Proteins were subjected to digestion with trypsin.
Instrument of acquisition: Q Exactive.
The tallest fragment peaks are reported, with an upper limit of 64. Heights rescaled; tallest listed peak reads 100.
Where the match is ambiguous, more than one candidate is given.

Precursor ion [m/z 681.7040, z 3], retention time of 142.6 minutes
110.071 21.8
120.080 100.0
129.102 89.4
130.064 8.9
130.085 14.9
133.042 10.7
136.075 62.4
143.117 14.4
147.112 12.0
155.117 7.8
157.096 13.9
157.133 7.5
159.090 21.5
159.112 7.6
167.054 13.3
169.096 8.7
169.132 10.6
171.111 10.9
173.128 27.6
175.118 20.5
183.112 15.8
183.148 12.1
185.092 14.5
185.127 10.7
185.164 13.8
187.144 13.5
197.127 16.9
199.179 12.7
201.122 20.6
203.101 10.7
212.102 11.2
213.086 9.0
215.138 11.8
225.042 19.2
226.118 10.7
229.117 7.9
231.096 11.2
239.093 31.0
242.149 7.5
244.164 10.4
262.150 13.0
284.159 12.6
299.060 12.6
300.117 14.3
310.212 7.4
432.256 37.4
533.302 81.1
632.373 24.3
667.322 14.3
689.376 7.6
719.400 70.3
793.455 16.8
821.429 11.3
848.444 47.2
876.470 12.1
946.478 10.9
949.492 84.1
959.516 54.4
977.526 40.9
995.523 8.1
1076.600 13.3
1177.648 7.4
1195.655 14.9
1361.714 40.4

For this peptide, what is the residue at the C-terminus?
R, that is, arginine.

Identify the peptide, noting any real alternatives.
SPGPVEILTTVTESVTGISR - 99%

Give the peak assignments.
* 175.118 = y1
* 262.150 = y2
* 432.256 = y4
* 533.302 = y5
* 632.373 = y6
* 719.400 = y7
* 848.444 = y8
* 949.492 = y9
* 185.092 = b2
* 1195.655 = b12
* 977.526 = b10-18
* 1076.600 = b11-18
* 1177.648 = b12-18
* 157.096 = a2

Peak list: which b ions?
b2 and b12.

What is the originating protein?
CD109 antigen (CD109, Q6YHK3), residues 317 to 336.